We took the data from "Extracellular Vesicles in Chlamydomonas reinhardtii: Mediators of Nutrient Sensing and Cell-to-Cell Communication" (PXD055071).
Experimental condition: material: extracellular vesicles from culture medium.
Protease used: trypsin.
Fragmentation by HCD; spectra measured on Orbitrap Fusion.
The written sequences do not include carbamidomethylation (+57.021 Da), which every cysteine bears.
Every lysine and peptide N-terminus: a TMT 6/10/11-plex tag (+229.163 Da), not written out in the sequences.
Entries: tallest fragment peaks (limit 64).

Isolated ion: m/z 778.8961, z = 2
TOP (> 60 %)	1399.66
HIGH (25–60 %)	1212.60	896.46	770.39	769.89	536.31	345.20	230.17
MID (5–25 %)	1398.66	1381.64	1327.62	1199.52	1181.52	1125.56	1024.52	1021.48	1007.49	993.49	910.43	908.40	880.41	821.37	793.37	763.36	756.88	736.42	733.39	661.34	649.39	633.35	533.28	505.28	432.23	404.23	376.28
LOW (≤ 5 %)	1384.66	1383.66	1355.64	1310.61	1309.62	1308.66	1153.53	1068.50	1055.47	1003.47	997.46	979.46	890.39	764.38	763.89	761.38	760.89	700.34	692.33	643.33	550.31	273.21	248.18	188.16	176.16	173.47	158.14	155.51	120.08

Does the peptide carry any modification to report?
No.

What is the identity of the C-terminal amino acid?
K = lysine.

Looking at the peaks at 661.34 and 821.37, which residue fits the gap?
gap=160.03; residue=cysteine (C) with carbamidomethylation; residue mass=160.03

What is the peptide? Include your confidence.
DSTQCSLCK (very strong)

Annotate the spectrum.
tag ion 230.17
b(1) 345.20
y(1) 376.28
a(2) 404.23
b(2) 432.23
a(3) 505.28
b(3) 533.28
y(2) 536.31
a(4) 633.35
b(4)-H2O 643.33
y(3) 649.39
b(4) 661.34
y(4) 736.42
precursor-H2O(2+) 769.89
precursor-NH3(2+) 770.39
a(5) 793.37
b(5) 821.37
a(6) 880.41
b(6)-H2O 890.39
y(5) 896.46
b(6) 908.40
a(7) 993.49
b(7)-H2O 1003.47
y(6)-NH3 1007.49
b(7) 1021.48
y(6) 1024.52
y(7) 1125.56
a(8) 1153.53
b(8) 1181.52
y(8) 1212.60

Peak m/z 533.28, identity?
Ion b(3) is the peak at m/z 533.28: the first 3 residues (DST), charge 1+.

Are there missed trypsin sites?
No missed cleavages.

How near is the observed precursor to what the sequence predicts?
The m/z should be 778.8943 in theory, so the error is +2.3 ppm.